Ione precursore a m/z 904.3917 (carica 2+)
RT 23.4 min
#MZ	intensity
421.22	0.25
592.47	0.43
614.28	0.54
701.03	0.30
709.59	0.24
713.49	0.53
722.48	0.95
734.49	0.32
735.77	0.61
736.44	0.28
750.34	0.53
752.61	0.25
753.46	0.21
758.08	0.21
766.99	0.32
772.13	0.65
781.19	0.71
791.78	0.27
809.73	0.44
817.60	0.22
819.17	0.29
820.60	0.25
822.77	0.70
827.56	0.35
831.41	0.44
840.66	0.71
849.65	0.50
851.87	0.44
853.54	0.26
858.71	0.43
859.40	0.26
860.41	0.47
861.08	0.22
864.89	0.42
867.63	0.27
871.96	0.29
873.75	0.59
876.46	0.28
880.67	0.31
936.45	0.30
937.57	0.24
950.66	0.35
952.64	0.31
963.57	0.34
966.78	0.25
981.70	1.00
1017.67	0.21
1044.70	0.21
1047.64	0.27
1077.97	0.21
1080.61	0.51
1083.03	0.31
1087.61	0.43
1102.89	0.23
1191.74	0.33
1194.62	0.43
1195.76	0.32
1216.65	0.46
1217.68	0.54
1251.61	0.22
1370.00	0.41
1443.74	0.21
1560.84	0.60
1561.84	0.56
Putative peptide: SSYTC(cam)EVTHEGSTVTK + a sodium ion in place of a proton (+21.982 Da) (site open) (good)
Explained peaks: 592.47 [y(6)], 858.71 [y(8)], 817.60 [y(14)++], 861.08 [y(15)++], 750.34 [b(6)], 950.66 [b(8)], 1087.61 [b(9)], 1216.65 [b(10)], 1560.84 [b(14)], 781.19 [b(14)++], 1443.74 [b(13)-H2O], 1561.84 [b(14) 13C]

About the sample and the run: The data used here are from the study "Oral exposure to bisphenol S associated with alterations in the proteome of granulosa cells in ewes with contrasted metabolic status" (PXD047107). Species sampled: Ovis aries. The sample: strain: Ile-de-France; material: granulosa cells from preovulatory follicles; fraction: gel band 1. The digest was prepared with trypsin. The experiment used LTQ Orbitrap Velos as its mass spectrometer. Expect fragment mass errors of up to 0.5 m/z.